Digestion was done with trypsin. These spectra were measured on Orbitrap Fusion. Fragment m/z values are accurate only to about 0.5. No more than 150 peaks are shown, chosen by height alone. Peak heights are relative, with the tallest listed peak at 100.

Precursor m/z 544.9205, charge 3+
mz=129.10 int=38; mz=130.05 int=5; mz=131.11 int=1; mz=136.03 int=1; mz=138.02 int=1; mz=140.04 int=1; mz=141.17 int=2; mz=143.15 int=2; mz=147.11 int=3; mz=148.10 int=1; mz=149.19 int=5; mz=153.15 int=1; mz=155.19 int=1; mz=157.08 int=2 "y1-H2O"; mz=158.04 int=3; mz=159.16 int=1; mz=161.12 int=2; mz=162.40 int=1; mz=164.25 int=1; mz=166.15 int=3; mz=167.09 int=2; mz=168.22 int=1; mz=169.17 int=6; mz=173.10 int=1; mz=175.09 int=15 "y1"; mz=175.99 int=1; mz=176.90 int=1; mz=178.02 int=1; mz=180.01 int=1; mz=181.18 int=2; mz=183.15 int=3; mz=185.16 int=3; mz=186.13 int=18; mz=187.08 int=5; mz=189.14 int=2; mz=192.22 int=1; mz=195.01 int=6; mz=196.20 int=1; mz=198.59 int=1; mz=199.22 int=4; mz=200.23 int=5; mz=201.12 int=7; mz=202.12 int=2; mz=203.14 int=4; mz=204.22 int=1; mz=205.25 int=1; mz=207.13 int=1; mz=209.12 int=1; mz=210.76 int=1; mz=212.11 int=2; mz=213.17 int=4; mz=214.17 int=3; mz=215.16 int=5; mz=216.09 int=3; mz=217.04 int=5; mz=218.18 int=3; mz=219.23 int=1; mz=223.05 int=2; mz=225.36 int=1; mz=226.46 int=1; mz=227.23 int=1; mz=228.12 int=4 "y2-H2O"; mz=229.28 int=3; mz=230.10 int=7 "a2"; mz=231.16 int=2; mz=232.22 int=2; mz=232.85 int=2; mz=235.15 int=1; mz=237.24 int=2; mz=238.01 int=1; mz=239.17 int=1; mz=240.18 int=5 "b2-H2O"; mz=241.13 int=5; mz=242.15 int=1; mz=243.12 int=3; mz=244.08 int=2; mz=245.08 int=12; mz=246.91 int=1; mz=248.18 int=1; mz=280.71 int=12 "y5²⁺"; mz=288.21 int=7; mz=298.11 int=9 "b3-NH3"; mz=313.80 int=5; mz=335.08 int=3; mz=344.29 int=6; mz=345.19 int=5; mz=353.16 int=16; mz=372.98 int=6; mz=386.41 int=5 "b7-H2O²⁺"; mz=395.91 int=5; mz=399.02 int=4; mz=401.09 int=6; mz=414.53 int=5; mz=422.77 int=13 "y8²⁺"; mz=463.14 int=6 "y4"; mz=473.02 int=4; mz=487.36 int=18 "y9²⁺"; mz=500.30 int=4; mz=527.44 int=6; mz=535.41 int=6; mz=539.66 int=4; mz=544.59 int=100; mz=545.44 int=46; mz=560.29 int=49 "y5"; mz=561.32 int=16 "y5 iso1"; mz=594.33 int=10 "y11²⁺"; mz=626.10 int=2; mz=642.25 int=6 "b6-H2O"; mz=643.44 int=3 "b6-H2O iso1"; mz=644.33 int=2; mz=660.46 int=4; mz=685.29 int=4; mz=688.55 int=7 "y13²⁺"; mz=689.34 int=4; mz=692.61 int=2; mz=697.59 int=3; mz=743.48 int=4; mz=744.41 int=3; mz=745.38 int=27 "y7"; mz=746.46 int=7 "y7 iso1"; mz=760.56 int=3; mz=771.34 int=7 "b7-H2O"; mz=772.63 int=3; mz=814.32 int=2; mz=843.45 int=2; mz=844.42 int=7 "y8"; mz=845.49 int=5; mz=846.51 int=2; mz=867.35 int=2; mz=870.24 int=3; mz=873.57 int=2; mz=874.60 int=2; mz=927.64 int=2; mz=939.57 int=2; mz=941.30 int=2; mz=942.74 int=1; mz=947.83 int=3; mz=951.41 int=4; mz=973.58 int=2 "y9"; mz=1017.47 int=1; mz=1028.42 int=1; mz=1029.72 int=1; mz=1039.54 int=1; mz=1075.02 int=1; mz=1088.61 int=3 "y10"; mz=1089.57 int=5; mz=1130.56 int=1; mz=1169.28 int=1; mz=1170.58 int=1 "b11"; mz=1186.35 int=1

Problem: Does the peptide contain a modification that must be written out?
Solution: Yes, the peptide is modified: carbamidomethylation on C12.

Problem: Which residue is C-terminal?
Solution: Arginine, symbol R.

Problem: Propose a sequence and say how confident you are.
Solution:
1) QEGMVDEVGKPC[+57.0215]GAR	high

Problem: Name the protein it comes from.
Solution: Homoserine dehydrogenase (MSMEG_4957, A0R221), residues 385 to 399.

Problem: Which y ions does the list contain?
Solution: y1, y4, y5, y7, y8, y9, y10, y11 and y13.

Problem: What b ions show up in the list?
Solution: b11.

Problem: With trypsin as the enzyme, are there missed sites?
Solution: No site was missed.